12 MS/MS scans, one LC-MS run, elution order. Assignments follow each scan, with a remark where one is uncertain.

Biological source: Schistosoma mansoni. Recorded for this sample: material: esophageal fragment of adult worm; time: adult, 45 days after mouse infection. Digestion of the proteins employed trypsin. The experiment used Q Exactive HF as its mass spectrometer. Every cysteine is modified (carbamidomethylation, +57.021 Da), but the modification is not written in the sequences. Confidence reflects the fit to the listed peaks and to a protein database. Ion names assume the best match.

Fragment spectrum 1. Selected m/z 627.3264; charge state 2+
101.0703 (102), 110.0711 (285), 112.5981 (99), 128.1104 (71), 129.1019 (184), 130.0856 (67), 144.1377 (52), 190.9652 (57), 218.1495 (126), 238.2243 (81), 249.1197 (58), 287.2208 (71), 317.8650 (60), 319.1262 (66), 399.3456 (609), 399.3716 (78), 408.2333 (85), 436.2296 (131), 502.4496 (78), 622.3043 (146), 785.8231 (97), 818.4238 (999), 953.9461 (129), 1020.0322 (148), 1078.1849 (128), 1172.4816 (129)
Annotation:
- immonium Q, 101.0703
- immonium H, 110.0711
- y1-H2O, 129.1019
- y1-NH3, 130.0856
- y2, 218.1495
- a4, 408.2333
- b4, 436.2296
- y6, 622.3043
- y8, 818.4238
Suggested sequence: LGQHPVTSSEAK (fairly confident, 90%)
Theoretical neutral mass: 1252.6412 Da; Explained intensity: 51%; Cleavages seen: 3 of 11

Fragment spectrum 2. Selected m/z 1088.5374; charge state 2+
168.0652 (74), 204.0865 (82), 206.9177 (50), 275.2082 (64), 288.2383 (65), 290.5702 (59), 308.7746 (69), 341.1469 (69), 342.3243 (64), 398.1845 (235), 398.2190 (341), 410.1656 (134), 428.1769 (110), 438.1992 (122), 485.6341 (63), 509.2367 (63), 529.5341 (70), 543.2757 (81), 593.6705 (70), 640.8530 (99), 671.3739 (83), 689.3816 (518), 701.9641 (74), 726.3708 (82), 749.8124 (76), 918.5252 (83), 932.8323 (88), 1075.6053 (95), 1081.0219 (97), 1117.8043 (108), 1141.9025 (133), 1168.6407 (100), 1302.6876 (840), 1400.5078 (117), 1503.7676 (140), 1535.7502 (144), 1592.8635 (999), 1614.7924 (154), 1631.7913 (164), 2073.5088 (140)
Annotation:
- y2, 275.2082
- b4-H2O, 341.1469
- b5-H2O, 428.1769
- int PTTDK, 543.2757
- y6-H2O, 671.3739
- y6, 689.3816
- y8, 918.5252
- y12, 1302.6876
- y14, 1503.7676
- y15-NH3, 1614.7924
Suggested sequence: EASASVQSNPTGETKPTTDKK (fairly confident, 90%)
Theoretical neutral mass: 2175.0655 Da; Explained intensity: 34%; Cleavages seen: 5 of 20; Organism: Schistosoma mansoni

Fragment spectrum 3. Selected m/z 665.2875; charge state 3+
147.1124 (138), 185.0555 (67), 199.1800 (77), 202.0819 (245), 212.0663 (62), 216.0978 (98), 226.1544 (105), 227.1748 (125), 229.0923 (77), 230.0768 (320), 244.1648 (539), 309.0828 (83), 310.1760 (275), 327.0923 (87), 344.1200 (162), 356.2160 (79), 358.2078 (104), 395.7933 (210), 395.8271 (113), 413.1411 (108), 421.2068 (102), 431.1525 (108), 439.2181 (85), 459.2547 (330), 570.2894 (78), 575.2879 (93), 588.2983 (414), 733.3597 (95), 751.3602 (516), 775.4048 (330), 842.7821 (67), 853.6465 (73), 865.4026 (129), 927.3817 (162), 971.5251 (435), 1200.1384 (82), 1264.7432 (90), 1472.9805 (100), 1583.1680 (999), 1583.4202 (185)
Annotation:
- y1, 147.1124
- a2, 202.0819
- b2-H2O, 212.0663
- int SQ, 216.0978
- y2-H2O, 226.1544
- int NN, 229.0923
- b2, 230.0768
- y2, 244.1648
- b3-NH3, 327.0923
- b3, 344.1200
- y3, 358.2078
- b4-H2O, 413.1411
- b4, 431.1525
- y4, 459.2547
- y5-H2O, 570.2894
- y5, 588.2983
- y6, 751.3602
- y7, 865.4026
Suggested sequence: NDNSQIDNNNNYETNPK (confident, 99%)
Theoretical neutral mass: 1992.8409 Da; Explained intensity: 48%; Cleavages seen: 10 of 16

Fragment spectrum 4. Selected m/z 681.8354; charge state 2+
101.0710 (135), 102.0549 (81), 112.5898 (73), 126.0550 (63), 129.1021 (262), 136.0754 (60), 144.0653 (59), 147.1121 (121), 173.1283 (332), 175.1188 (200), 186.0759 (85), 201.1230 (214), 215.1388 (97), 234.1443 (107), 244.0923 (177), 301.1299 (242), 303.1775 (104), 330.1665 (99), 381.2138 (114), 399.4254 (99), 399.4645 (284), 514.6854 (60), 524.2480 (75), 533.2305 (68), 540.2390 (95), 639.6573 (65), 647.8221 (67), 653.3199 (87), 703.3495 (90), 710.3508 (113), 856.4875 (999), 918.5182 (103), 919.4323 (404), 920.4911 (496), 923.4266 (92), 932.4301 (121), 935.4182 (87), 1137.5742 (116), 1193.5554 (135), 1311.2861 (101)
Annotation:
- a2, 101.0710
- y1, 175.1188
- b3, 244.0923
- y4, 524.2480
- b6, 540.2390
- b7, 653.3199
- y6, 710.3508
- y8-CH4SO, 856.4875
- y8, 920.4911
Suggested sequence: AGDQAPLSVTM[+15.9949]TR (confident, 99%)
Theoretical neutral mass: 1361.6609 Da; Explained intensity: 37%; Cleavages seen: 6 of 12

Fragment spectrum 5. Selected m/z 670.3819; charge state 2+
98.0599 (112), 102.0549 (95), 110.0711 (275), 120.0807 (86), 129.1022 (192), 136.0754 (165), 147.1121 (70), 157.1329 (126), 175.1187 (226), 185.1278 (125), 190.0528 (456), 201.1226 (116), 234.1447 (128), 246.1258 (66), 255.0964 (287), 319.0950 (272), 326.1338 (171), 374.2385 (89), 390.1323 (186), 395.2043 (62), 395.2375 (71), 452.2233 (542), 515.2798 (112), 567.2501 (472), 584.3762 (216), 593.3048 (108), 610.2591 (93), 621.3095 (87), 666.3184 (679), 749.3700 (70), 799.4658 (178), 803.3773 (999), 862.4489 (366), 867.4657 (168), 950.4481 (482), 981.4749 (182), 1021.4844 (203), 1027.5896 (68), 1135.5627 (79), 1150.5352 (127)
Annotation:
- immonium E, 102.0549
- y1-H2O, 129.1022
- y1, 147.1121
- a2, 157.1329
- b2, 185.1278
- y3, 374.2385
- y5, 584.3762
- y7, 799.4658
Suggested sequence: LAENLTNPIVQK (fairly confident, 90%)
Theoretical neutral mass: 1338.7507 Da; Explained intensity: 13%; Cleavages seen: 5 of 11

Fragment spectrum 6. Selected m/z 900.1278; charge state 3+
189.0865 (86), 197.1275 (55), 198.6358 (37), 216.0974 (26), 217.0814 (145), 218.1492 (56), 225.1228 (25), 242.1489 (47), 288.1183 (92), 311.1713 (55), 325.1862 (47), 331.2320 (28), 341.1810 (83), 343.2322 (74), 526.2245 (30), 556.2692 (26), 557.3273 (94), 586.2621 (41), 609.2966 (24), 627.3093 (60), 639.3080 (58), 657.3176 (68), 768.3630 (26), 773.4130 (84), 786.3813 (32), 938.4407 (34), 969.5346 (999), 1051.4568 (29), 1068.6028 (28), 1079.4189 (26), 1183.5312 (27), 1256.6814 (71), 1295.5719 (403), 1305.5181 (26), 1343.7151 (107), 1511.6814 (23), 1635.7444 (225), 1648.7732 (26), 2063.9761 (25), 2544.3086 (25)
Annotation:
- int ST, 189.0865
- int PV, 197.1275
- b2-NH3, 225.1228
- b2, 242.1489
- int PVN, 311.1713
- int PVQ, 325.1862
- y3, 343.2322
- b5, 556.2692
- int PVQNM[+15.9949], 586.2621
- int PVNSTQ, 627.3093
- b6-H2O, 639.3080
- b6, 657.3176
- y7, 773.4130
- y9, 969.5346
- y10, 1068.6028
- y12, 1256.6814
- y13, 1343.7151
Suggested sequence: IQENATPVQNM[+15.9949]LSSTVPVNSTQPVK (fairly confident, 90%)
Theoretical neutral mass: 2697.3643 Da; Explained intensity: 56%; Cleavages seen: 9 of 24; Organism: Schistosoma mansoni
Likely also present: SEACSVLNTTPDKPFCCSSPEIAK (3+), giving b2 217.0814, y2 218.1492, b3 288.1183, y3 331.2320, y5 557.3273, y9 1051.4568, y11 1295.5719, y14 1635.7444

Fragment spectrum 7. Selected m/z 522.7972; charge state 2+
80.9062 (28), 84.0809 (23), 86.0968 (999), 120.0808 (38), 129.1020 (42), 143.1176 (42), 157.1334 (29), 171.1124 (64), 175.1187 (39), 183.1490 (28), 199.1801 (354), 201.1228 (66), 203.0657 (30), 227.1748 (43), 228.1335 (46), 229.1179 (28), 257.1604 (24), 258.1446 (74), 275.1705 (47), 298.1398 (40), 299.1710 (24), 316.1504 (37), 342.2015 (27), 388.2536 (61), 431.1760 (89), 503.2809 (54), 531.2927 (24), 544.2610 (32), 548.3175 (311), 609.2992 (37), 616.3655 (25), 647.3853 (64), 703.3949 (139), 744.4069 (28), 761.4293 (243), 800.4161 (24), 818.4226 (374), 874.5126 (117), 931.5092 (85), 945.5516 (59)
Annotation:
- immonium K-NH3, 84.0809
- immonium L/I, 86.0968
- y1-H2O, 129.1020
- a2, 199.1801
- int SL, 201.1228
- int DS, 203.0657
- b2, 227.1748
- int LD, 229.1179
- y2-H2O, 257.1604
- y2-NH3, 258.1446
- y2, 275.1705
- int LDS-H2O, 298.1398
- int LDS, 316.1504
- b3, 342.2015
- y3, 388.2536
- int DSLD, 431.1760
- y4, 503.2809
- y5, 616.3655
- y6, 703.3949
- y7-H2O, 800.4161
- y7, 818.4226
- y8, 931.5092
Suggested sequence: LLDSLDLQK (confident, 99%)
Theoretical neutral mass: 1043.5863 Da; Explained intensity: 68%; Cleavages seen: 7 of 8; Organism: Schistosoma mansoni
Likely also present: VAINVPIYR (2+), giving b2 171.1124, y1 175.1187, y4 548.3175, y5 647.3853, y6 761.4293, y7 874.5126, y8 945.5516

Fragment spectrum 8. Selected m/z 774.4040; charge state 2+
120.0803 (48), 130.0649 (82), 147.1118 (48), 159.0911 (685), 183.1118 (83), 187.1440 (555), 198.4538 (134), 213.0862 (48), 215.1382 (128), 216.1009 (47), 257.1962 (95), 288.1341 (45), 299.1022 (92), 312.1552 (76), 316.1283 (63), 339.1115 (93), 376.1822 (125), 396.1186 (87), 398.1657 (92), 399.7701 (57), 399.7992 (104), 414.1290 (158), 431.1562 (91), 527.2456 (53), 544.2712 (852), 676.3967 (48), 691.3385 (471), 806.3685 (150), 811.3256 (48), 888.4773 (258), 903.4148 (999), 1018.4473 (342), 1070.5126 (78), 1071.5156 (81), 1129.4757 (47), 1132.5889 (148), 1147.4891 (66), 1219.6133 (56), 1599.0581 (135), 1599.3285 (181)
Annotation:
- immonium F, 120.0803
- a2, 187.1440
- b2, 215.1382
- b3-NH3, 312.1552
- y6, 676.3967
- y8, 888.4773
- y10, 1132.5889
- y11, 1219.6133
Suggested sequence: LTNSPFPDSSTLLR (fairly confident, 90%)
Theoretical neutral mass: 1546.7991 Da; Explained intensity: 19%; Cleavages seen: 5 of 13
Likely also present: TLWEDPDFPANDK (2+), giving y1 147.1118, y3 376.1822, y5 544.2712, y6 691.3385, y7 806.3685, y8 903.4148, y9 1018.4473, y10 1147.4891

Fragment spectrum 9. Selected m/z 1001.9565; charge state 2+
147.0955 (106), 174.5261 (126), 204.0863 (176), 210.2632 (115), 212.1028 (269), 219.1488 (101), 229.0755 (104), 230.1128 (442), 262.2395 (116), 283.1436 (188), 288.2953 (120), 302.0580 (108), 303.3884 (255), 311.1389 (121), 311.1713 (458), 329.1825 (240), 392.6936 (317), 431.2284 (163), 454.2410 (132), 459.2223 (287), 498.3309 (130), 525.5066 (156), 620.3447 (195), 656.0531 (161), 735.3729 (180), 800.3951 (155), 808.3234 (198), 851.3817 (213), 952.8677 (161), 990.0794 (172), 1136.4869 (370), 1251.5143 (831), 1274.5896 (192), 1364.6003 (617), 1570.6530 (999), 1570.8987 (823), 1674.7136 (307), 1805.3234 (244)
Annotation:
- b2-H2O, 212.1028
- b2, 230.1128
- int FY-CO, 283.1436
- int FY, 311.1389
- b3-H2O, 311.1713
- b3, 329.1825
- b4-NH3, 459.2223
- y5, 620.3447
- y6, 735.3729
- y10, 1136.4869
- y11, 1251.5143
- y12, 1364.6003
- y14, 1674.7136
Suggested sequence: QTVFYLDNGDDDCLTVK (fairly confident, 90%)
Theoretical neutral mass: 2001.8990 Da; Explained intensity: 45%; Cleavages seen: 7 of 16; Organism: Schistosoma mansoni

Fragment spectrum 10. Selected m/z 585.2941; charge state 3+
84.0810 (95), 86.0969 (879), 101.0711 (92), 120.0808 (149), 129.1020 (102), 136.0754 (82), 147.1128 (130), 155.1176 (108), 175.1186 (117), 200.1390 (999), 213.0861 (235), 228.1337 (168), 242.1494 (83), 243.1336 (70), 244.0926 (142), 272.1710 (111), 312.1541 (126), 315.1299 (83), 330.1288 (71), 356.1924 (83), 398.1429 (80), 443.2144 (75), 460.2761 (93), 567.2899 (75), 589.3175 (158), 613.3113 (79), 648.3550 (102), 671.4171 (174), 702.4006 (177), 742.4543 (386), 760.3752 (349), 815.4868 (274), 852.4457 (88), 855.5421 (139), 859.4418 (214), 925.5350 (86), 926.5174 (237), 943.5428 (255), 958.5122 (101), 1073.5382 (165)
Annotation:
- immonium K-NH3, 84.0810
- immonium L/I, 86.0969
- immonium Q, 101.0711
- immonium F, 120.0808
- y1-H2O, 129.1020
- immonium Y, 136.0754
- y1, 147.1128
- y2-H2O, 200.1390
- y6, 648.3550
- y8, 852.4457
Suggested sequence: [-17.0265]-QKAEEYGIGFLETSAK (tentative, 60%)

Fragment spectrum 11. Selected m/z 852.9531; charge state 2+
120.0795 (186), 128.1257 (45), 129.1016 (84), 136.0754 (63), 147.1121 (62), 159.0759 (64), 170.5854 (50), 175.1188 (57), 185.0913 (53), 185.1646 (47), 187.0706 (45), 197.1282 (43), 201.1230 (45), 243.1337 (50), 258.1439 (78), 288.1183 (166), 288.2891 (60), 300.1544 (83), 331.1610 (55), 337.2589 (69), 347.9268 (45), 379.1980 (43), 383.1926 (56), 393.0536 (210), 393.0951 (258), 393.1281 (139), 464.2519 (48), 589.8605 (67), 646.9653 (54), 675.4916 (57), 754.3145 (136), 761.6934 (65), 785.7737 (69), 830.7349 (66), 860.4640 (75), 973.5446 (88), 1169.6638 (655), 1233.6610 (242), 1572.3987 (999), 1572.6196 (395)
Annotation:
- immonium F, 120.0795
- y1-H2O, 129.1016
- y1, 147.1121
- b2, 159.0759
- b3, 288.1183
- b4-H2O, 383.1926
- y4, 464.2519
- y8-CH4SO, 860.4640
- y9-CH4SO, 973.5446
- y11-CH4SO, 1169.6638
- y11, 1233.6610
Suggested sequence: TGELAPVLAQFNLGM[+15.9949]K (fairly confident, 90%)
Theoretical neutral mass: 1703.8916 Da; Explained intensity: 33%; Cleavages seen: 5 of 15; Organism: Schistosoma mansoni

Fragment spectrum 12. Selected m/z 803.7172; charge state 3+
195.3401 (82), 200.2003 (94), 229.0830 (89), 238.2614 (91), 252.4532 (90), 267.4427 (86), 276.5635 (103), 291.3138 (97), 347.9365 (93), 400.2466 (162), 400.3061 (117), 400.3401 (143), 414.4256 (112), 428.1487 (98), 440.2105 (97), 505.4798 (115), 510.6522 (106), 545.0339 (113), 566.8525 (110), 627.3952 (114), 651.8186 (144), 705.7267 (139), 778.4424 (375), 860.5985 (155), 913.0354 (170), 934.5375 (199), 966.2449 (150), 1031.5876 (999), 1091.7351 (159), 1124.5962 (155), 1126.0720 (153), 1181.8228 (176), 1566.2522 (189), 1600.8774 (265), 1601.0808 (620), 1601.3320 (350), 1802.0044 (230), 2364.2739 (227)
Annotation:
- y6, 778.4424
- y8, 934.5375
- y9, 1031.5876
Suggested sequence: [+42.0106]-SSSGNWCLIESDPGVFTELIR (tentative, 60%)